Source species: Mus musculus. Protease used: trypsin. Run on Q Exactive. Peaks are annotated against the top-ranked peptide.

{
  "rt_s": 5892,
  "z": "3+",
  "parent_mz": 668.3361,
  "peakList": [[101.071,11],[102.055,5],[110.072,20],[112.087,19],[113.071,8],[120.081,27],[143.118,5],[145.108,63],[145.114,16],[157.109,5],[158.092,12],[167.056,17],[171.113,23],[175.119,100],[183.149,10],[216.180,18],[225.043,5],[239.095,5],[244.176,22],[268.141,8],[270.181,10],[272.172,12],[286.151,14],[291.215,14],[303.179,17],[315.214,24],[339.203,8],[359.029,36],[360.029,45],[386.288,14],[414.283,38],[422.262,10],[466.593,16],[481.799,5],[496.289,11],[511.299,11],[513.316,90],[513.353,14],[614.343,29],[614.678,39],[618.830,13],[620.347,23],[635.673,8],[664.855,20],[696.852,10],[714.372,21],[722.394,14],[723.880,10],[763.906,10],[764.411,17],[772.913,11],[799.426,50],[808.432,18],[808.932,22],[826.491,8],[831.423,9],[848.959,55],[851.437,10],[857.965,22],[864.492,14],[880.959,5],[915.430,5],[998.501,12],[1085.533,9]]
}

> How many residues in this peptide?
Its length is 16 residues.

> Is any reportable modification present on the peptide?
The answer is yes: an iTRAQ 4-plex tag on the N-terminus, oxidation on M11 and phosphorylation on S12.

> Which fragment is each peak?
175.119 → y1
303.179 → y2
513.316 → y4
244.176 → b1
315.214 → b2
414.283 → b3
513.353 → b4
422.262 → b7^2
157.109 → y1-H2O
158.092 → y1-NH3
286.151 → y2-NH3
496.289 → y4-NH3
915.430 → y8-H3PO4
831.423 → y15-H3PO4^2
826.491 → b7-NH3
696.852 → b12-H3PO4^2
216.180 → a1
386.288 → a3
635.673 → parent-H3PO4^3
270.181 → internal AVV
339.203 → internal PLQ
101.071 → imm(Q)
102.055 → imm(E)
112.087 → imm(R-NH3)
120.081 → imm(F)
145.108 → tag ion

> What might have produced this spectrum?
(itraq4)-VAVVSSRFEGM(ox)S(ph)PLQR [secure, 99%]